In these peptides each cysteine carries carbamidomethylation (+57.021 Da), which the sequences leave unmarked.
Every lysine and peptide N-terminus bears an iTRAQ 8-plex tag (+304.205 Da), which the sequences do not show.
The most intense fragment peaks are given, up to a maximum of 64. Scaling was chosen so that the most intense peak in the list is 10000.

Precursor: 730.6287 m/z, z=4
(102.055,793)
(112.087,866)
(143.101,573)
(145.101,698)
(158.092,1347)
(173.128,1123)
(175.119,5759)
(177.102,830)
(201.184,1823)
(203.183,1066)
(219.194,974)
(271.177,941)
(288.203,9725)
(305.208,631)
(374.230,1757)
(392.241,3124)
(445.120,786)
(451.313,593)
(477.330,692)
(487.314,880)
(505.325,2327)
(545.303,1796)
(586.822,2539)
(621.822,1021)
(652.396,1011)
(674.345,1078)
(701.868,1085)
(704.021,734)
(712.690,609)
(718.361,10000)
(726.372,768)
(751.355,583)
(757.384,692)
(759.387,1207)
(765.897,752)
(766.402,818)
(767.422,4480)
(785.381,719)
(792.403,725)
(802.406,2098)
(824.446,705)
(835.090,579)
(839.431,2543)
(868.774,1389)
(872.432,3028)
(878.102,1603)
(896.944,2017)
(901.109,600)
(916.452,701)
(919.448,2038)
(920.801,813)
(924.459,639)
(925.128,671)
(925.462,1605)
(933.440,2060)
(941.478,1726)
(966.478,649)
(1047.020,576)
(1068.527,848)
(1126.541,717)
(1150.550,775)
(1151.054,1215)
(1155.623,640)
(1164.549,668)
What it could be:
1. SIFDGFRDFQTETIRQEQELR: 99%
Elemental formula: C121[13C]7H199N36[15N]O41
Calculated monoisotopic mass: 2918.4829 Da
Precursor error: +0.9 ppm
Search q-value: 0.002
Peak assignments: 102.06 [E immonium]; 112.09 [R-17 immonium]; 158.09 [y1-17]; 175.12 [y1]; 271.18 [y2-17]; 288.20 [y2]; 305.21 [tag ion]; 392.24 [b1]; 477.33 [a2]; 487.31 [b2-18]; 505.33 [b2]; 545.30 [y4]; 586.82 [y9^2]; 621.82 [b8^2]; 652.40 [b3]; 674.35 [y5]; 701.87 [y11^2]; 718.36 [y17^3]; 726.37 [p-17^4]; 757.38 [y12-17^2]; 759.39 [b10^2]; 765.90 [y12^2]; 766.40 [y12^2 M+1]; 767.42 [b4]; 785.38 [y6-17]; 792.40 [b17^3]; 802.41 [y6]; 824.45 [b5]; 835.09 [b18^3]; 839.43 [y13^2]; 878.10 [b19^3]; 896.94 [y14^2]; 941.48 [y7-17]; 966.48 [y15-17^2]; 1068.53 [y17-17^2]

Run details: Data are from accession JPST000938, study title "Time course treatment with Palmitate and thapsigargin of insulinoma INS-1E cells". The sample was sourced from Rattus rattus. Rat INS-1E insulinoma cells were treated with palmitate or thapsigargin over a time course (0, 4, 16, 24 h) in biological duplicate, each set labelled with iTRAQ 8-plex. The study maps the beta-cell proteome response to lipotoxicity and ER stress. Experimental condition: material: INS-1E insulinoma cells; strain: INS-1E. Protease for the digest: trypsin. The fragmentation method was HCD, and the measurements were made on LTQ Orbitrap Velos.